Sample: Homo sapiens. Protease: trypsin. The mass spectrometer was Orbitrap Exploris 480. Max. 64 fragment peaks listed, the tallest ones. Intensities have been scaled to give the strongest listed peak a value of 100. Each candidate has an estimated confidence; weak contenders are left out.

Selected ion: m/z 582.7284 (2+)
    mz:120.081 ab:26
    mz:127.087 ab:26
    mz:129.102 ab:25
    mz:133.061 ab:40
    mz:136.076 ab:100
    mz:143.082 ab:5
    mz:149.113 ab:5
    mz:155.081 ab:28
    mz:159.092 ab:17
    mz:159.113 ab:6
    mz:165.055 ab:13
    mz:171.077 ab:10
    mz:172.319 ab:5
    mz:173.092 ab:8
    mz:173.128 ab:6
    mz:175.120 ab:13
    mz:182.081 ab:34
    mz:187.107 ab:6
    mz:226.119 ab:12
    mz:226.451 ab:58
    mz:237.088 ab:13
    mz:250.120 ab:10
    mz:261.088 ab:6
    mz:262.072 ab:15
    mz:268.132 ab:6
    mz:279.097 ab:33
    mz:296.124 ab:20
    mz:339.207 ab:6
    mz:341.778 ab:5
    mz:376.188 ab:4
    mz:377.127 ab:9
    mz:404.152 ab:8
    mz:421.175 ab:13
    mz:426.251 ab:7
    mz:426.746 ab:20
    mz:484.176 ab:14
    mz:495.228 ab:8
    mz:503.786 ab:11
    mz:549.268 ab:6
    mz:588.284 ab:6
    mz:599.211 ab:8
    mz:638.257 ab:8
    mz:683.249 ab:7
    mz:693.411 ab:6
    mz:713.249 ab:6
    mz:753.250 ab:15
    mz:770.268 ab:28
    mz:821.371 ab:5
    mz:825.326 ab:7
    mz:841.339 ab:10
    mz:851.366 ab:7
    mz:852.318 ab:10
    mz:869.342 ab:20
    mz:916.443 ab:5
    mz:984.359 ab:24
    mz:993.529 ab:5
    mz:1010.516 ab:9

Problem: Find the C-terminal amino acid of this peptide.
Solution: Tyrosine, symbol Y.

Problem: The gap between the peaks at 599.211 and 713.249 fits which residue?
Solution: The spacing of 114.038 matches asparagine (N), whose residue mass is 114.043.

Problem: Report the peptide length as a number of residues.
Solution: It has 9 residues.

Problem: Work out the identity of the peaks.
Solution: 136.076 is Imm-Y; 159.092 is Imm-W; 182.081 is y1; 279.097 is y2-NH3; 296.124 is y2; 377.127 is b6-NH3++; 484.176 is b3; 599.211 is b4; 713.249 is b5; 753.250 is b6-NH3; 770.268 is b6; 841.339 is a7; 852.318 is b7-NH3; 869.342 is b7

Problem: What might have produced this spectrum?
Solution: WC(+57.02)HDNGVNY 99%

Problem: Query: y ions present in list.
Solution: y1 and y2.

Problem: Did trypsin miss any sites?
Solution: Zero missed sites.

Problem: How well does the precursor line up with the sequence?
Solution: The calculated m/z comes out at 582.7300, for an error of -2.7 ppm.

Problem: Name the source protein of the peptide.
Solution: Fibronectin (FN1, P02751), residues 2341 to 2349.